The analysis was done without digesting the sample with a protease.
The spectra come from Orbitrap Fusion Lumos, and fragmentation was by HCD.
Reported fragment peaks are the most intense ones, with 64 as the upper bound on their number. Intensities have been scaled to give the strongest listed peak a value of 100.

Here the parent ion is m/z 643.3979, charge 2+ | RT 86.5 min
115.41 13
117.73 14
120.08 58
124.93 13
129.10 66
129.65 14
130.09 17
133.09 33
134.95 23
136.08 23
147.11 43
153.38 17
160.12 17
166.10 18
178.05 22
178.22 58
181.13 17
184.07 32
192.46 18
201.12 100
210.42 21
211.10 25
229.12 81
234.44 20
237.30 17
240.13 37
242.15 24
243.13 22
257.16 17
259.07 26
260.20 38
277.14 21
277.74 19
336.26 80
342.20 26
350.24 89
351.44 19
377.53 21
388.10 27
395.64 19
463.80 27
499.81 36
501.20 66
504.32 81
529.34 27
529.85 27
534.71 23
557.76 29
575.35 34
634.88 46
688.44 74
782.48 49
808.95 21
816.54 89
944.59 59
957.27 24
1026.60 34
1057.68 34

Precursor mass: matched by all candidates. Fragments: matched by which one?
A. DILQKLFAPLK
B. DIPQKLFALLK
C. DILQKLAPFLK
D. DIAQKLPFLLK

C = DILQKLAPFLK.

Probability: 0.99
Peak annotations:
mz,ion
201.12,a2
816.54,y7
504.32,y4
229.12,b2
688.44,y6
129.10,y1-H2O
944.59,y8
120.08,immonium F
782.48,b7
634.88,parent-NH3++
147.11,y1
260.20,y2
1026.60,b9
1057.68,y9
575.35,y5
529.85,y9++ isotope
529.34,y9++
342.20,b3
242.15,LQ internal
257.16,QK internal
130.09,y1-NH3